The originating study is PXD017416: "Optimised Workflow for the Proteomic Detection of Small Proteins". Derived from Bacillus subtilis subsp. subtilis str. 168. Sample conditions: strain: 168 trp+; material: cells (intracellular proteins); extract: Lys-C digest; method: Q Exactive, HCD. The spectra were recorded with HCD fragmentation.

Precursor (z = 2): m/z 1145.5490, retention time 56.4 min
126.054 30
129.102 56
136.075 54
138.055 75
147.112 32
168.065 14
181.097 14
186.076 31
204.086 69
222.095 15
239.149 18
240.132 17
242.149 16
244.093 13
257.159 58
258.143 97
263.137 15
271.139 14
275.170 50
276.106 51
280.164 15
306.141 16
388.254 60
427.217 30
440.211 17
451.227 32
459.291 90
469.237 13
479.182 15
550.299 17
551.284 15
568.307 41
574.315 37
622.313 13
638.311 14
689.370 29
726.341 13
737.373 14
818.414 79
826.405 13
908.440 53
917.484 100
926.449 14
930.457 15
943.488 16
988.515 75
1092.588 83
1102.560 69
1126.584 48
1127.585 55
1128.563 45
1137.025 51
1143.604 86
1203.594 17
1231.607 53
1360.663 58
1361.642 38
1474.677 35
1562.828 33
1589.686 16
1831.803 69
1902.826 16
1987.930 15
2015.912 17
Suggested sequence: AAYIRNEVANEENNQDALQK
Conf.: strong, 90%
Precursor error: -6.6 ppm
Matched intensity: 53%
Backbone bonds with an ion: 14 of 19
Organism: Bacillus subtilis
Precursor neutral mass: 2289.083 Da
Cleavage: one end was not made by the enzyme
Fragment ions: b8 at 917.484, y2-NH3 at 258.143, y4 at 459.291, b7 at 818.414, b9 at 988.515, b10 at 1102.560, b16 at 1831.803, y3 at 388.254, b12 at 1360.663, y2-H2O at 257.159, y1-H2O at 129.102, imm(Y) at 136.075, b11 at 1231.607, parent-NH3^2 at 1137.025, y2 at 275.170, y5 at 574.315, b13 at 1474.677, y1 at 147.112, b6 at 689.370, b18 at 2015.912, internal-LQ at 242.149, b17 at 1902.826, b3 at 306.141, a18 at 1987.930, y8 at 930.457, internal-NE at 244.093